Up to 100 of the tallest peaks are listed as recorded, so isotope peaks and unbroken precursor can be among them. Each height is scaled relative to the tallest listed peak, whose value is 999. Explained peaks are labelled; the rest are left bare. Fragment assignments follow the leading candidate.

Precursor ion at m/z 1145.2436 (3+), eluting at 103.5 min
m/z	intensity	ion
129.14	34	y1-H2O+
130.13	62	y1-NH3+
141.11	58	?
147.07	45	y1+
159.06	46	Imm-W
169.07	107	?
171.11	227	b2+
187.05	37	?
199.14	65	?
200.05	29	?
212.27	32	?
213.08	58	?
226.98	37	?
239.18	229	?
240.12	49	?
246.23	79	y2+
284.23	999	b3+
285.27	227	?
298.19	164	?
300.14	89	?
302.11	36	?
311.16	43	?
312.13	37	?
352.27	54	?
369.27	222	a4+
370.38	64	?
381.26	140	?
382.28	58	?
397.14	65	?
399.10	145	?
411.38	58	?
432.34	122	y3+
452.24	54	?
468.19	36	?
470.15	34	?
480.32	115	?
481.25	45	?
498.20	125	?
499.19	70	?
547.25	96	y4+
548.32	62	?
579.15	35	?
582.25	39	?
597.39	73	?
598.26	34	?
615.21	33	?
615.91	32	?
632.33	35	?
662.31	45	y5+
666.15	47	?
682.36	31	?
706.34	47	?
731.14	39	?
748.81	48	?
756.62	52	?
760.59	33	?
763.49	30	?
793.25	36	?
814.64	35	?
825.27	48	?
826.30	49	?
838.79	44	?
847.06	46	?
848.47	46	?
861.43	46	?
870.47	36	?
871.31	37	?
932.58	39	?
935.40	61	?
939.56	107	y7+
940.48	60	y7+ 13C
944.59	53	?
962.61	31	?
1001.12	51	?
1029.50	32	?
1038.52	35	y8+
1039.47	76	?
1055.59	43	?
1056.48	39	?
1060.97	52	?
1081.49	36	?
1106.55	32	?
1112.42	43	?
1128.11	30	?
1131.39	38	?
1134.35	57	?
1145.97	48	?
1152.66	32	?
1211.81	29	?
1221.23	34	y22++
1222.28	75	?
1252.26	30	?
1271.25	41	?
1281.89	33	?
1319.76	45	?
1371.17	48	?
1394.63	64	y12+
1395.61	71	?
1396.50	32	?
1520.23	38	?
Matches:
- LGLLPAETVVYTGHGDTTTIGGELVNYDDWVK [0.90]
Mods: none
Formula: C155H237N37O51
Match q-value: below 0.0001
Source protein: Metallo-beta-lactamase family protein (MSMEG_4342, A0R0C8)
Protein's organism: Mycolicibacterium smegmatis
Measured neutral mass: 3432.709 Da

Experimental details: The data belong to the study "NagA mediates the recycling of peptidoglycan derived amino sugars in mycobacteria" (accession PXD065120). The origin of the sample is Mycolicibacterium smegmatis. Experimental condition: material: whole cells; medium: Middlebrook 7H9; time: mid-exponential phase (OD600 0.8); genotype: nagA deletion mutant. The proteins had been digested by trypsin. Tandem mass spectra were obtained on Orbitrap Fusion. Expect fragment mass errors of up to 0.5 m/z.